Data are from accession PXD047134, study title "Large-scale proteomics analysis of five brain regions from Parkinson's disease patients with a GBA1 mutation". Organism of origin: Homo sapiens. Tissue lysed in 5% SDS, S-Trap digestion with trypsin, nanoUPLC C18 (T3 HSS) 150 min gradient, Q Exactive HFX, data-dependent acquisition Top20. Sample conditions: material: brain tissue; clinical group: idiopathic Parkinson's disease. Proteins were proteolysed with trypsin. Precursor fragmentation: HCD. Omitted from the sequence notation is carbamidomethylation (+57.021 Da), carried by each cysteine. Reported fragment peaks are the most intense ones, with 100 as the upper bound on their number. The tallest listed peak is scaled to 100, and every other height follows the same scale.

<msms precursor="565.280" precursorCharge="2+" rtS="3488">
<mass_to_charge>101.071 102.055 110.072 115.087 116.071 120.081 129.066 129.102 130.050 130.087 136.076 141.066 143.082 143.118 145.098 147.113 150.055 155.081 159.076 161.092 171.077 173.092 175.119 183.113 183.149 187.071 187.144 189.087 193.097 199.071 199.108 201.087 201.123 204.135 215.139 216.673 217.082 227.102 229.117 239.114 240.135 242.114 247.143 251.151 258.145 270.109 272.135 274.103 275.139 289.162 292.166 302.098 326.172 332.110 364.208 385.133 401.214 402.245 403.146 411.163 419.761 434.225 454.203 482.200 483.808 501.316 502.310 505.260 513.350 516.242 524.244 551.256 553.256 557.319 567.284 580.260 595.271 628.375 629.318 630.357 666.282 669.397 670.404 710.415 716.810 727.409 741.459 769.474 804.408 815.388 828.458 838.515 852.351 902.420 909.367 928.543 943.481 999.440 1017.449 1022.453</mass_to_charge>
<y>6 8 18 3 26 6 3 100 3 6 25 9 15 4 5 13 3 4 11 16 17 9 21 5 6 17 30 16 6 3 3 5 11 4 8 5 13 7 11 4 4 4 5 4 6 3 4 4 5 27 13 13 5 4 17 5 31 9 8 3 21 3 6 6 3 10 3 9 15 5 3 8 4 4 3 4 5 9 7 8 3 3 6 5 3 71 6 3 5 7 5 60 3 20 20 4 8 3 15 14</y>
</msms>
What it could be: {"ADDTPEVLNR": "99%"}
PTMs: none | Molecular formula: C46H76N14O19 | Matched intensity: 24% | Bonds covered: 8 of 9 | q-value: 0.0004 | Species: Homo sapiens
Interpreted peaks:
y6	727.409
y2	289.162
y1	175.119
b2	187.071
y6 2+	364.208
b3	302.098
a2	159.076
y4	501.316
y3	402.245
y8	943.481
y5	630.357
E immonium	102.055
b4	403.146
int. PEV	326.172
b4-H2O	385.133
y7	828.458
int. DDT	332.110
y2-NH3	272.135
a3	274.103